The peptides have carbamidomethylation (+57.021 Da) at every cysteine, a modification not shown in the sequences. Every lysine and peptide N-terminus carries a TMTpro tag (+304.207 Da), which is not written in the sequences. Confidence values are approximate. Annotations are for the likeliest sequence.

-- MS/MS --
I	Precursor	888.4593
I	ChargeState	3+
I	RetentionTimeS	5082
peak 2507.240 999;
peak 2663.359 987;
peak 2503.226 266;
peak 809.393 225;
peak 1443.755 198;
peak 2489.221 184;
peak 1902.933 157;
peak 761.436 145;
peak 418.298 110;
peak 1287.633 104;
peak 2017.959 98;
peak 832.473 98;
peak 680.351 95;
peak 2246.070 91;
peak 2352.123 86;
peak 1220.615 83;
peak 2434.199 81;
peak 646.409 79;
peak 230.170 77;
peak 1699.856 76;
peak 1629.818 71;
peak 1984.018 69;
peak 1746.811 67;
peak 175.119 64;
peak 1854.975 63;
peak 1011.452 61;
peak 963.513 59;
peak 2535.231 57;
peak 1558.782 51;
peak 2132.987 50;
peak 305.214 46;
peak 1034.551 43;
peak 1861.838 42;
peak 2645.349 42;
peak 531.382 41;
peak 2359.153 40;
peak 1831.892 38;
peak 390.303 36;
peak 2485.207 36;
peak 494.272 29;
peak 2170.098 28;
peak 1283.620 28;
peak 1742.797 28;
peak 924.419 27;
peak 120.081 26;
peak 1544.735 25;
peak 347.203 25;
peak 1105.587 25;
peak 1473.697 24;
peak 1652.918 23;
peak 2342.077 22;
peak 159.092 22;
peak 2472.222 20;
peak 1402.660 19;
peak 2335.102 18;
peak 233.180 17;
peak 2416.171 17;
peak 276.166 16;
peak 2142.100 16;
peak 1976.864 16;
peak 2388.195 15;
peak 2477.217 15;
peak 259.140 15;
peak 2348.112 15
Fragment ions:
2663.359 → precursor+
809.393 → y6+
1443.755 → y9+
1902.933 → y14+
761.436 → b4+
418.298 → b1+
2017.959 → y15+
832.473 → b5+
680.351 → y5+
2246.070 → y17+
1220.615 → b9+
646.409 → b3+
1629.818 → y11+
1984.018 → b13+
175.119 → y1+
1854.975 → b12+
1011.452 → y8+
963.513 → b6+
1558.782 → y10+
2132.987 → y16+
305.214 → cleaved tag
1034.551 → b7+
531.382 → b2+
1831.892 → y13+
390.303 → a1+
494.272 → y4+
2170.098 → b14+
924.419 → y7+
120.081 → Imm-F
347.203 → y3+
1105.587 → b8+
1652.918 → b10+
159.092 → Imm-W
2472.222 → b17-NH3+
276.166 → y2+
2142.100 → a14+
2388.195 → b16+
259.140 → y2-NH3+
Call: LLDDAMAADKSDEWFATR [0.99]
Mods: only the fixed ones; Formula: C105[13C]14H185N25[15N]4O37S; Explained intensity: 58%; Cleavages seen: 17 of 17; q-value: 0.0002; Observed mass: 2662.356 Da; Order not shown by the fragments: none

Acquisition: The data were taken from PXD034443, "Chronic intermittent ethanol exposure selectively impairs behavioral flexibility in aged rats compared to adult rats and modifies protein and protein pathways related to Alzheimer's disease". Sample organism: Rattus norvegicus. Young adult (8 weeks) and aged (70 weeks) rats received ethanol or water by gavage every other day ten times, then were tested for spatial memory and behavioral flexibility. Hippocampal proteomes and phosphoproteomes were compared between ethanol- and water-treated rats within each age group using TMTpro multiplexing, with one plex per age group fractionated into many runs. Recorded for this sample: material: hippocampus; time: young adult (8 weeks old at start); tmt mix: ethanol gavage and water gavage rats; fraction: 24. Protein digestion was performed with trypsin. MS instrument: Q Exactive HF.